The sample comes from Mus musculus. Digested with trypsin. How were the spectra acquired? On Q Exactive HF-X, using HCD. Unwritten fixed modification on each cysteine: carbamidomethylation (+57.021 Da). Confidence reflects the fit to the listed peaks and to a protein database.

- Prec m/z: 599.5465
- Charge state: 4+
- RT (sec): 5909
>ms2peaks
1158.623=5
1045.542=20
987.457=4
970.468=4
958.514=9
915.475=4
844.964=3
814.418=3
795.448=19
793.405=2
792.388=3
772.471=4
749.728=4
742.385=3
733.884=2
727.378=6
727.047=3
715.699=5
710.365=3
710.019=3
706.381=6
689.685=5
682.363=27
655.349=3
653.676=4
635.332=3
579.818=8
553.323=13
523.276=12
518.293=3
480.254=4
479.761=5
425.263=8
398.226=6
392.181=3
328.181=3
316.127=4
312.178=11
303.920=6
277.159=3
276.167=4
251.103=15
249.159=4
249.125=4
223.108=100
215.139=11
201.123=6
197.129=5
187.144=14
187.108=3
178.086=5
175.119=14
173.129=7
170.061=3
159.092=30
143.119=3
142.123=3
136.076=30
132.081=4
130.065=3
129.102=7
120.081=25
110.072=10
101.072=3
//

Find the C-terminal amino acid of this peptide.
Arginine, written R.

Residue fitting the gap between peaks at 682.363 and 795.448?
Gap: 113.085 | Match: leucine or isoleucine (L/I) | Residue mass: 113.084

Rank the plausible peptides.
SYWEDNKNSLISYLEQIHR
ID confidence: secure, 99%

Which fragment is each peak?
- 223.11: a2
- 136.08: imm(Y)
- 159.09: imm(W)
- 682.36: y5
- 1045.54: y8
- 795.45: y6
- 251.10: b2
- 175.12: y1
- 553.32: y4
- 523.28: y8 2+
- 312.18: y2
- 110.07: imm(H)
- 958.51: y7
- 579.82: y9 2+
- 425.26: y3
- 173.13: int. SL-CO
- 201.12: int. SL
- 398.23: y6 2+
- 479.76: y7 2+
- 1158.62: y9
- 715.70: y17 3+
- 915.48: y15 2+
- 653.68: y16 3+
- 316.13: int. WE
- 101.07: imm(Q)

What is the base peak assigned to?
Ion: a2. m/z: 223.108. Corresponds to the first 2 residues (SY), charge 1+, minus CO.